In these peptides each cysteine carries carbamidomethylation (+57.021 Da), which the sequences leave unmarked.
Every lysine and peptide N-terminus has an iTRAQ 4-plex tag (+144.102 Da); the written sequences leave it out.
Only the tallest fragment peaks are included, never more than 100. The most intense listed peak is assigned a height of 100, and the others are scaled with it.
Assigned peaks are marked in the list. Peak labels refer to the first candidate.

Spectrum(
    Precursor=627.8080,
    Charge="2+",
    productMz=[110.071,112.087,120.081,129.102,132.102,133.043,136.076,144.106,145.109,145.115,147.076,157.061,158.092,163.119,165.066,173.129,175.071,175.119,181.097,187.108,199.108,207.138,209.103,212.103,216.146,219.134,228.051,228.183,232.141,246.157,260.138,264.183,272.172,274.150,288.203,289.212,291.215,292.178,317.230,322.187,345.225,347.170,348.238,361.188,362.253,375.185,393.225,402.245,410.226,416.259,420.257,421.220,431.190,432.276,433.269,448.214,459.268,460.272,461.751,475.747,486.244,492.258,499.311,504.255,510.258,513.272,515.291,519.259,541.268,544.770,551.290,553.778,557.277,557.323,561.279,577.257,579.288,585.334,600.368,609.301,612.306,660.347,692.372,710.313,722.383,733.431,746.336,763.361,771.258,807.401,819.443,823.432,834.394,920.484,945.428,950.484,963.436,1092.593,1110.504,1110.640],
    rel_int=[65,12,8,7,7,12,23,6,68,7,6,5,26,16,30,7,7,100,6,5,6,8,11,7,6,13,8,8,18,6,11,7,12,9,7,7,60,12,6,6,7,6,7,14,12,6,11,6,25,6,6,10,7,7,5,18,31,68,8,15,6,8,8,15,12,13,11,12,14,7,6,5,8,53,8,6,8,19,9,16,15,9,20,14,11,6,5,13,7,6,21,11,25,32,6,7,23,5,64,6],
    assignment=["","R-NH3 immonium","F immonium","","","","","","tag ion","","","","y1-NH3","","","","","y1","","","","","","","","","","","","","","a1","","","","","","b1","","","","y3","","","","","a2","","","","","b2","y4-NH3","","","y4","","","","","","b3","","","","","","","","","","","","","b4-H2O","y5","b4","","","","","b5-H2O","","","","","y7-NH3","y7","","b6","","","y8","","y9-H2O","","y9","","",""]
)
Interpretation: FEASVETGDR - 0.99
Modifications: only the fixed ones
Elemental formula: C50[13C]3H83N14[15N]O20
Theoretical neutral mass: 1253.6010 Da
Intensity explained: 27%
Backbone bonds with an ion: 8 of 9
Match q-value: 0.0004
Source protein: Cytosol aminopeptidase (Lap3, Q9CPY7)
Protein's organism: Mus musculus
Termini: one end was not made by the enzyme

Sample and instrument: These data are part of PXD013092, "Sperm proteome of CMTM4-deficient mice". Sample species: Mus musculus. Recorded for this sample: material: sperm; itraq mix: Cmtm4 knockout and wild type. Digest: trypsin. What were the spectra measured on? Q Exactive.